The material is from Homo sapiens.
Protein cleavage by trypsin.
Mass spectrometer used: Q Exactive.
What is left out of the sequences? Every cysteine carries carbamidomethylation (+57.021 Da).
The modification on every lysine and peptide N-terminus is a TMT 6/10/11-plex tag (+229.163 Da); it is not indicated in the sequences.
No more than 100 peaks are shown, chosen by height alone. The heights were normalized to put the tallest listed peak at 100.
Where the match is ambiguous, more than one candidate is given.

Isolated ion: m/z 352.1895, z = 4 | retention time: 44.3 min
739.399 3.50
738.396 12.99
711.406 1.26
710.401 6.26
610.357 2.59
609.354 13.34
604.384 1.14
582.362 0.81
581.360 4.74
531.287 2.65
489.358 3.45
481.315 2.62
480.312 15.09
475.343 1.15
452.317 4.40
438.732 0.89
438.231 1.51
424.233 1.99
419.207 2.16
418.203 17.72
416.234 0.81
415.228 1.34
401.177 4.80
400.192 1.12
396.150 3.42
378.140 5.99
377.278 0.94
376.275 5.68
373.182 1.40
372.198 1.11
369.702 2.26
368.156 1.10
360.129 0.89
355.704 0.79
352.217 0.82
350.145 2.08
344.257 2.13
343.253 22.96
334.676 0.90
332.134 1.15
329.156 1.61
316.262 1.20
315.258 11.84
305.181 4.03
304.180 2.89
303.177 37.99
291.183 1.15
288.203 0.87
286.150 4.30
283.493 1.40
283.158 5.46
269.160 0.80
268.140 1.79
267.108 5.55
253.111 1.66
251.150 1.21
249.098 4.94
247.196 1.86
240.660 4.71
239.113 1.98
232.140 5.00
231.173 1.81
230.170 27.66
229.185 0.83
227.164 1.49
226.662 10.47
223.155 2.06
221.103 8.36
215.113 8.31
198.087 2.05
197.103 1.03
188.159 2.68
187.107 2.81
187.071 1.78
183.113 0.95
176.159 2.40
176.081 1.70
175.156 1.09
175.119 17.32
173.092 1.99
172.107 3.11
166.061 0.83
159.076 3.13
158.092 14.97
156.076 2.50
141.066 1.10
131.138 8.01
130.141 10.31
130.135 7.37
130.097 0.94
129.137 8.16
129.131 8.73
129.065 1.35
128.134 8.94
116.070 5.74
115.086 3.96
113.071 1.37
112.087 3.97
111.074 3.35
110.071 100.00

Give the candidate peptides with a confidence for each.
LHEEHIN[Deamidated]AGR
Assignment confidence: 99%
Close rivals: n/a

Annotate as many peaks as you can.
175.119 → y1
232.140 → y2
303.177 → y3
418.203 → y4
531.287 → y5
334.676 → y6++
343.253 → b1
480.312 → b2
240.660 → b2++
609.354 → b3
305.181 → b3++
738.396 → b4
369.702 → b4++
438.231 → b5++
158.092 → y1-NH3
215.113 → y2-NH3
286.150 → y3-NH3
400.192 → y4-H2O
401.177 → y4-NH3
315.258 → a1
452.317 → a2
581.360 → a3
710.401 → a4
129.065 → int(AG)
159.076 → int(N[Deamidated]A-CO)
187.071 → int(N[Deamidated]A)
223.155 → int(HI-CO)
239.113 → int(HE-CO)
249.098 → int(HE-H2O)
251.150 → int(HI)
267.108 → int(HE)
378.140 → int(HEE-H2O)
396.150 → int(HEE)
110.071 → Imm-H
112.087 → Imm-R-NH3
230.170 → tag ion
128.134 → tag reporter
129.131 → tag reporter
129.137 → tag reporter
130.135 → tag reporter
130.141 → tag reporter
131.138 → tag reporter
111.074 → Imm-H 13C
231.173 → tag ion 13C
304.180 → y3 13C
316.262 → a1 13C
344.257 → b1 13C
419.207 → y4 13C
438.732 → b5++ 13C
481.315 → b2 13C
582.362 → a3 13C
610.357 → b3 13C
711.406 → a4 13C
739.399 → b4 13C

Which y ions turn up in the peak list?
y1, y2, y3, y4, y5 and y6.

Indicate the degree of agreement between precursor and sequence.
theoretical_mz=352.1901; error=-1.7 ppm.

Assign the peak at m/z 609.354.
m/z 609.354: b3, the first 3 residues (LHE), charge 1+.

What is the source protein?
Syntaxin-17 (STX17, P56962), residues 51 to 60.